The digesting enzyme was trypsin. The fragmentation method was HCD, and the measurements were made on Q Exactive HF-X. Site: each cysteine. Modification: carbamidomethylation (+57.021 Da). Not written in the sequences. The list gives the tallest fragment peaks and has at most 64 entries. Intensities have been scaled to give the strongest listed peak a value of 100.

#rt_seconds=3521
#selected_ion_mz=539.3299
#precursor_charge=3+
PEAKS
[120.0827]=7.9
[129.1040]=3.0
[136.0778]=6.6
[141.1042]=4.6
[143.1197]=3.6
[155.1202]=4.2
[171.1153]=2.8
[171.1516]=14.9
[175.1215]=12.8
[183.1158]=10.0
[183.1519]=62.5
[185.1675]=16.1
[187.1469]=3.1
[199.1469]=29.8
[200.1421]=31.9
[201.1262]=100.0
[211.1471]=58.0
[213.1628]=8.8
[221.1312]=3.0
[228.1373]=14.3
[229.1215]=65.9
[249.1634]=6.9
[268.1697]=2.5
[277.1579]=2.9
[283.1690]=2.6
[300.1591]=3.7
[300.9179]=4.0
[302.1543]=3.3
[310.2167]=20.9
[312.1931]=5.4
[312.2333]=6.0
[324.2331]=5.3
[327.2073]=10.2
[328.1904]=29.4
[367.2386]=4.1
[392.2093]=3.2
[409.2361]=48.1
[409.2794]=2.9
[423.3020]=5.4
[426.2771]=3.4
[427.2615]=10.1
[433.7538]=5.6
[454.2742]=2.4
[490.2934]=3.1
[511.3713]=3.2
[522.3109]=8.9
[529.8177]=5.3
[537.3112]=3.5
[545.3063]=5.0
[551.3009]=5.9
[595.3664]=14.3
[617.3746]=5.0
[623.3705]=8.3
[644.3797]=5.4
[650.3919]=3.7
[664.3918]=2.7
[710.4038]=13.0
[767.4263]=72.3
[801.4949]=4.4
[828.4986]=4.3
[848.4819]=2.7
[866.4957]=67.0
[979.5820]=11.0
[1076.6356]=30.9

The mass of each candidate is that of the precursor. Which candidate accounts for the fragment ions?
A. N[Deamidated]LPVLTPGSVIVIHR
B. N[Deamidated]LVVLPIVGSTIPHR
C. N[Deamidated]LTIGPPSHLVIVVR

Select B (N[Deamidated]LVVLPIVGSTIPHR).

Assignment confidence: 98%
Peak assignments:
| m/z | ion |
|---|---|
| 171.1516 | internal VV-CO |
| 175.1215 | y1 |
| 183.1519 | internal LP-CO |
| 185.1675 | internal LV-CO |
| 199.1469 | internal VV |
| 201.1262 | a2 |
| 211.1471 | internal LP |
| 213.1628 | internal LV |
| 229.1215 | b2 |
| 310.2167 | internal VLP |
| 312.2333 | internal LVV |
| 324.2331 | internal LPI |
| 328.1904 | b3 |
| 367.2386 | internal PIVG |
| 392.2093 | y3-NH3 |
| 409.2361 | y3 |
| 423.3020 | internal VLPI |
| 427.2615 | b4 |
| 433.7538 | y8(2+) |
| 454.2742 | internal PIVGS |
| 490.2934 | y9(2+) |
| 529.8177 | y10-H2O(2+) |
| 595.3664 | y11(2+) |
| 623.3705 | y5 |
| 710.4038 | y6 |
| 767.4263 | y7 |
| 848.4819 | y8-H2O |
| 866.4957 | y8 |
| 979.5820 | y9 |
| 1076.6356 | y10 |